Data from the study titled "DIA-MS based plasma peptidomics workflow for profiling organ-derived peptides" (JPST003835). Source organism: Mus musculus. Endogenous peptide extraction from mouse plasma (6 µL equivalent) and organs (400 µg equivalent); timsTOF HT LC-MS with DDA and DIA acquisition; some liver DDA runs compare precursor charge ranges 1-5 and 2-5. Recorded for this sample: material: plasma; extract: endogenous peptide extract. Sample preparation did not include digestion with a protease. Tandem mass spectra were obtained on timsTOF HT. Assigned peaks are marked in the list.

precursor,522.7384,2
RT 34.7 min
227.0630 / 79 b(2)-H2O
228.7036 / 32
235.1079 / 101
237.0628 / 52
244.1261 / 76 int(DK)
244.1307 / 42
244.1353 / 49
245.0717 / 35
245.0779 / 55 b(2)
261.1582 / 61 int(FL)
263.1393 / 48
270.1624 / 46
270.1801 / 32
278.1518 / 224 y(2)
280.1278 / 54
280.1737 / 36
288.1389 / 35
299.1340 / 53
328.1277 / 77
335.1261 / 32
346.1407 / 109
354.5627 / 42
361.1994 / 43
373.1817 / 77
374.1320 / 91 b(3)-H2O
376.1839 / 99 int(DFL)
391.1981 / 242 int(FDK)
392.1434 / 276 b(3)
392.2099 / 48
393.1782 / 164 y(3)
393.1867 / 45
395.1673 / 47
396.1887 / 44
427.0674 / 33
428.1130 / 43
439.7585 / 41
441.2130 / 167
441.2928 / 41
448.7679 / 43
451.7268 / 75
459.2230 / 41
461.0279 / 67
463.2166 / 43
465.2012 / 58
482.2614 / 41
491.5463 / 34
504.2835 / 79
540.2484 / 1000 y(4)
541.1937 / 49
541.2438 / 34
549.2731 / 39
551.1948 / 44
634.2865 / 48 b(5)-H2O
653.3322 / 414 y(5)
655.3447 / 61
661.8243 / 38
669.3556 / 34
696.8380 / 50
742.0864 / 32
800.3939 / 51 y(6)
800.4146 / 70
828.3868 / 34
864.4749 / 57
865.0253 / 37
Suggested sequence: EDFLFDKM
ID confidence: very high
Mass error: -1.1 ppm
Intensity explained: 53%
Bonds covered: 5 of 7
Protein match: MTOR-associated protein MEAK7 (Meak7, Q8K0P3)
Taxon: Mus musculus
Precursor neutral mass: 1043.462 Da
Residues the ladder does not order: E1-D2, K7-M8